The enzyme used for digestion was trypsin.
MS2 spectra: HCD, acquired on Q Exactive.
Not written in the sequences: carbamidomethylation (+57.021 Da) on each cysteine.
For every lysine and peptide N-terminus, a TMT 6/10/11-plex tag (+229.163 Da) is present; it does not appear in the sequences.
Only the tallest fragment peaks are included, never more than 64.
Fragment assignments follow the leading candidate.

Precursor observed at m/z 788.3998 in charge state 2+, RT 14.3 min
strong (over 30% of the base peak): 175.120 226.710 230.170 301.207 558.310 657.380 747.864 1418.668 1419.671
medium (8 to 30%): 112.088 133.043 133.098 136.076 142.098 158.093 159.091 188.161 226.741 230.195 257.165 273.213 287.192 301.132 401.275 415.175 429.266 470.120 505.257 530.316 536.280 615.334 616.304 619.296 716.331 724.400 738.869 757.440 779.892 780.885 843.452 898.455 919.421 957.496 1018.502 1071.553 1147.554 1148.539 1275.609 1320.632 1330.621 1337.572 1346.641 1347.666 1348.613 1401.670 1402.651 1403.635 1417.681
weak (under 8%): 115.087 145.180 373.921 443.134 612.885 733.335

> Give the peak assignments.
112.088 immonium R-17, 133.043 immonium C(cam), 158.093 y1-17, 159.091 immonium W, 175.120 y1, 230.170 tag ion, 257.165 y2-17, 273.213 a1, 301.132 int(WN), 301.207 b1, 401.275 a2, 415.175 int(WNN), 429.266 b2, 505.257 y4, 530.316 a3, 558.310 b3, 619.296 y5, 657.380 b4, 716.331 y6-17, 733.335 y6, 779.892 parent-17^2+, 843.452 b5, 919.421 y7, 957.496 b6, 1018.502 y8, 1071.553 b7, 1147.554 y9, 1148.539 y9 isotope, 1275.609 y10, 1401.670 b10, 1402.651 b10 isotope, 1403.635 b10 2nd isotope

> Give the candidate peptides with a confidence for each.
AQEVWNNCAVR
Probability correct: 0.90

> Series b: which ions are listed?
b1, b2, b3, b4, b5, b6, b7 and b10.

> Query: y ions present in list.
y1, y4, y5, y6, y7, y8, y9 and y10.

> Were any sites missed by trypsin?
Missed cleavages: none.

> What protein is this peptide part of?
Mitochondrial import inner membrane translocase subunit TIM22-1 (TIM22-1, A2RVP7), residues 40 to 50 (not unique: other genes encoding it, 4).